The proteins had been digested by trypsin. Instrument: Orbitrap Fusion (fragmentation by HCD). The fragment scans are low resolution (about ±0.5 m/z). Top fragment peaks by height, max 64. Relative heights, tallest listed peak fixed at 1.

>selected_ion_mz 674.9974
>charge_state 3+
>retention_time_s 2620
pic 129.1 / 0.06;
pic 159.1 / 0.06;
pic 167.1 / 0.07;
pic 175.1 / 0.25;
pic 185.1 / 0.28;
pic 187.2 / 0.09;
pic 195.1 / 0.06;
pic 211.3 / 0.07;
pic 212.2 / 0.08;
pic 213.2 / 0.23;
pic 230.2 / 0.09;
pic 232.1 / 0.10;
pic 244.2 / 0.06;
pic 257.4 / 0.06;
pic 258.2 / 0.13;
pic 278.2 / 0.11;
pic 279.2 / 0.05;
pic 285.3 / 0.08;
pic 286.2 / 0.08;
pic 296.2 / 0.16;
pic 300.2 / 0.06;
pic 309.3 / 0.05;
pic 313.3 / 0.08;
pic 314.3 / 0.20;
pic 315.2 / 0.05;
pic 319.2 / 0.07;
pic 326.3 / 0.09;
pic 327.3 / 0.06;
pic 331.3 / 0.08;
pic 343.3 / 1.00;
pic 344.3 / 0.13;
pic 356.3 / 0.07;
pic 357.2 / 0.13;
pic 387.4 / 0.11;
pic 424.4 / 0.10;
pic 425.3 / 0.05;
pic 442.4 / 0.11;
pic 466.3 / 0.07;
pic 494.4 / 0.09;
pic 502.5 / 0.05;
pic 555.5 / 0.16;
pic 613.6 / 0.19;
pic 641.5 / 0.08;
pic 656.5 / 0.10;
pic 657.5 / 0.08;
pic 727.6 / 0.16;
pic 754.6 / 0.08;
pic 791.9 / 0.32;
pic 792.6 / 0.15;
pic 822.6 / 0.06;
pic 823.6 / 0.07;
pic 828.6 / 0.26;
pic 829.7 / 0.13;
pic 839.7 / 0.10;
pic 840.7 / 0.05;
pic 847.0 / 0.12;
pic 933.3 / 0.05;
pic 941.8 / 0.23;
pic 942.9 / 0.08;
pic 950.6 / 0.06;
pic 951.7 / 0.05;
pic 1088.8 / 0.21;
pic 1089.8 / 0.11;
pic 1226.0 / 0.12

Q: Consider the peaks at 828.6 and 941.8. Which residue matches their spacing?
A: The difference is 113.2, which corresponds to leucine or isoleucine (L/I), residue mass 113.1.

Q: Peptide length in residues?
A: Residue count: 18.

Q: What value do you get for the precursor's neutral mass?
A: From (m/z − 1.00728) × 3 we get 2021.970 Da.

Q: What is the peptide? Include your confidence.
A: DPTQPC(cam)VHFLTATPDPAR
Match probability: 99%
Other candidates: none close

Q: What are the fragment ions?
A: b2 at 213.2, b3 at 314.3, y3-17 at 326.3, y3 at 343.3, b4-18 at 424.4, b4 at 442.4, y5 at 555.5, y11^2 at 613.6, y6 at 656.5, y7 at 727.6, y14^2 at 791.9, y8 at 828.6, y8 isotope at 829.7, y9 at 941.8, y9 isotope at 942.9, y10 at 1088.8, y10 isotope at 1089.8, y11 at 1226.0

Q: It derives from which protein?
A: Secernin-2 (A0A8D1CS02), residues 310 to 327 (other genes whose proteins hold it: 13).